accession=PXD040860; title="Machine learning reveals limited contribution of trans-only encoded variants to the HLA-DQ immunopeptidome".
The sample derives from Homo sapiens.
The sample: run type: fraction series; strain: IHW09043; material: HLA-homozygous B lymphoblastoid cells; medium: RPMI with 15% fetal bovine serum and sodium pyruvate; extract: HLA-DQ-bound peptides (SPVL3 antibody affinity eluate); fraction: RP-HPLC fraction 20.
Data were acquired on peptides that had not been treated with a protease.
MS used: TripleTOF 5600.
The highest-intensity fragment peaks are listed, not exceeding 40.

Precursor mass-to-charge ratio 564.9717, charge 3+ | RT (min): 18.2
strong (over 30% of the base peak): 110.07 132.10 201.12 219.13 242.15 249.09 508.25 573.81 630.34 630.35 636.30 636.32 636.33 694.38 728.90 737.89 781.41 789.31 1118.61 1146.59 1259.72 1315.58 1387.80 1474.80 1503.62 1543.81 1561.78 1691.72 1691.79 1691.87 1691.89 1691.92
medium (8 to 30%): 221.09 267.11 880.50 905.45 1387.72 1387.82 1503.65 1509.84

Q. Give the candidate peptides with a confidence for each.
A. IQEHQPRSGLLQSSL
Posterior probability: 0.99
Competing matches: none close

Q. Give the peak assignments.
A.
y1	132.10
y2	219.13
b2	242.15
b4	508.25
b5	636.30
b10	1146.59
b10++	573.81
b11++	630.34
b12	1387.72
b12++	694.38
b13	1474.80
b13++	737.89
b14	1561.78
b14++	781.41
y2-H2O	201.12
b14-H2O	1543.81
EH internal	267.11
imm. H	110.07

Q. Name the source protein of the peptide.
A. Serine incorporator 3 (SERINC3, Q13530), residues 260 to 274.